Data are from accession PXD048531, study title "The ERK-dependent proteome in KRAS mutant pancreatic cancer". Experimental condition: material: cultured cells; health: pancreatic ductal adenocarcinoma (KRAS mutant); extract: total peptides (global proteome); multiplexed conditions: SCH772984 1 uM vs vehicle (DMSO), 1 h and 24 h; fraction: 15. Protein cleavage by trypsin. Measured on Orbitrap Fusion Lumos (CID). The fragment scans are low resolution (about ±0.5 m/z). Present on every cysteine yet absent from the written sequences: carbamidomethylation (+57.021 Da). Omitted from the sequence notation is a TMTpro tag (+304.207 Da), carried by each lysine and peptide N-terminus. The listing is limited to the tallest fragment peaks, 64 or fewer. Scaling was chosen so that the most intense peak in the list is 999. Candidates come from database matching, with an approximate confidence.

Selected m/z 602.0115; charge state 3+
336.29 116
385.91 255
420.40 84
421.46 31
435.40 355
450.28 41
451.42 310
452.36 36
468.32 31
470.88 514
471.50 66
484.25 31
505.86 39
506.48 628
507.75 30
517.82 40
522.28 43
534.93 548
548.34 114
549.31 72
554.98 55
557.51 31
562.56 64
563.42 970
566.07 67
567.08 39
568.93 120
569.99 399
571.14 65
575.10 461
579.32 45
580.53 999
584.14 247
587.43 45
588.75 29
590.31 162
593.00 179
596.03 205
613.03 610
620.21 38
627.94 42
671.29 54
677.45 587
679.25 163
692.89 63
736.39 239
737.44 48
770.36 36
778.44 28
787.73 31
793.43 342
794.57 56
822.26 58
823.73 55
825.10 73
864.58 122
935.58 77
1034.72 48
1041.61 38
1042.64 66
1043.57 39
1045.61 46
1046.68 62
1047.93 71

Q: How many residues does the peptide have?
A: Residues: 12.

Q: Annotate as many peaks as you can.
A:
- 336.29: b3++
- 385.91: b4++
- 420.40: b1
- 421.46: b1 isotope
- 435.40: b5++
- 451.42: y1
- 452.36: y1 isotope
- 468.32: y7++
- 470.88: b6++
- 506.48: b7++ or a2
- 517.82: y8++
- 534.93: b8++
- 563.42: b9++
- 580.53: y2
- 596.03: prec-H2O+++
- 613.03: b10++
- 671.29: b3
- 677.45: b11++
- 679.25: y3
- 736.39: y4
- 737.44: y4 isotope
- 770.36: b4
- 793.43: y5
- 794.57: y5 isotope
- 864.58: y6
- 935.58: y7
- 1034.72: y8

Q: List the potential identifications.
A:
#1 DNHVVAAGGVEK, probability 99%

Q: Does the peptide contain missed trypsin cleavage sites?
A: No missed sites.

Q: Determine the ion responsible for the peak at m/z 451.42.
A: The ion at m/z 451.42 is y1, corresponding to the last residue (K), charge 1+.

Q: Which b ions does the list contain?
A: b1, b3, b4, b5, b6, b8, b9, b10 and b11.